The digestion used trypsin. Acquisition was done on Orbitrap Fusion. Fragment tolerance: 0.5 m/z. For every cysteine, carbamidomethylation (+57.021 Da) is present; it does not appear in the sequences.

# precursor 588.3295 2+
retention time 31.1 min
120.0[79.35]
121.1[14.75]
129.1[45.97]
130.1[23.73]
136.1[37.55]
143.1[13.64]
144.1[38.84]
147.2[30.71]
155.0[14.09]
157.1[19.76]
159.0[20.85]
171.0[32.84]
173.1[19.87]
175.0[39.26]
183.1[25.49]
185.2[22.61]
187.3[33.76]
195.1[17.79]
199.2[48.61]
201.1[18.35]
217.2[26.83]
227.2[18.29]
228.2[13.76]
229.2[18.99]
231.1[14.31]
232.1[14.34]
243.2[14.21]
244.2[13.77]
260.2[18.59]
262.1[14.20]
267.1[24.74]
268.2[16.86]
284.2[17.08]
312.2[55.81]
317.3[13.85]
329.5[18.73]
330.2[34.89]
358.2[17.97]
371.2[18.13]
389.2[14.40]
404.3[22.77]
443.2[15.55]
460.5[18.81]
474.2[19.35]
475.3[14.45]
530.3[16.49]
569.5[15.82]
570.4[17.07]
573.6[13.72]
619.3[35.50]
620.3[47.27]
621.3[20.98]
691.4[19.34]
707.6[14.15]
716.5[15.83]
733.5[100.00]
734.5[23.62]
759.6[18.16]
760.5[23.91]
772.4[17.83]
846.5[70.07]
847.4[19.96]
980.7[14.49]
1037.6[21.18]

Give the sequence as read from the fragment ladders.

The precursor ion at m/z 588.3295 carries charge 2+, so its neutral mass is 1174.644 Da.

y ladder, starting at 19.018 for water plus a proton, read from the C-terminus:
y1 147.2: +128.2 = K/Q
y2 260.2: +113.0 = L/I
y3 317.3: +57.1 = G
y4 404.3: +87.0 = S
y6 620.3: +216.0 = a gap (could be D + T, or E + S, in either order)
y7 733.5: +113.2 = L/I
y8 846.5: +113.0 = L/I
Whole peptide (MH+) minus the last y ion: 329.2 = a stretch of undetermined residues

b series, reading in from the N-terminus, initial value a proton (1.007):
b2 217.2: +216.2 = a gap (could be D + T, or E + S, in either order)
b3 330.2: +113.0 = L/I
b4 443.2: +113.0 = L/I
b(n) 772.4: +329.2 = a stretch of undetermined residues

From these steps alone: [216.2 Da]LLL[216.0 Da]SGL(K/Q). I and L are not distinguished.

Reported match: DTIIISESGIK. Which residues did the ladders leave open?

Gap 216.2 -> DT (216.075)
Gap 216.0 -> SE (216.075)
The peptide's calculated mass is 1174.645 Da.

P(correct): 0.99
Peak labels:
ion	m/z
y1-H2O	129.1
y1	147.2
b2-H2O	199.2
b2	217.2
y2-NH3	243.2
y2	260.2
b3-H2O	312.2
y3	317.3
b3	330.2
y4	404.3
b4	443.2
y6	620.3
y6 iso1	621.3
y7	733.5
y7 iso1	734.5
b7	772.4
y8	846.5
y8 iso1	847.4